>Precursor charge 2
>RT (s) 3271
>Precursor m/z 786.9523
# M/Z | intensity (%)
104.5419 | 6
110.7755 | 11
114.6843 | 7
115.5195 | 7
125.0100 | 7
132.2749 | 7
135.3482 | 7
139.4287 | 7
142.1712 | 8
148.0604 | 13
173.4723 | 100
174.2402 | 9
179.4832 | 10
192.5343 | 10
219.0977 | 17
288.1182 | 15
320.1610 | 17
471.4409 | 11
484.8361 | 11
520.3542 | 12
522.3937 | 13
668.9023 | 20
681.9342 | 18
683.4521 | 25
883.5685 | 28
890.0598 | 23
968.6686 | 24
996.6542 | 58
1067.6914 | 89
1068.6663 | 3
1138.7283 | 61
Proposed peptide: SVRKIVSLLAASEAE
Estimated confidence: 0.99
PTMs: none; Elemental formula: C68H121N19O23; Calculated monoisotopic mass: 1571.8883 Da; Mass error: +1.1 ppm; Explained intensity: 50%; Cleavages seen: 7 of 14; Residues the ladder does not order: S1-V6, S7-L8, S12-E13
Peak labels: 1067.6914 (b10), 1138.7283 (b11), 996.6542 (b9), 883.5685 (b8), 683.4521 (b6), 668.9023 (b13-H2O++), 219.0977 (y2), 288.1182 (int. ASE), 148.0604 (y1)

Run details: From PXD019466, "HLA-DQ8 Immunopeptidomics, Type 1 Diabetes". The sample originates from Homo sapiens. Which protease was used? None; the peptides were measured undigested. Instrument for these spectra: Orbitrap Fusion.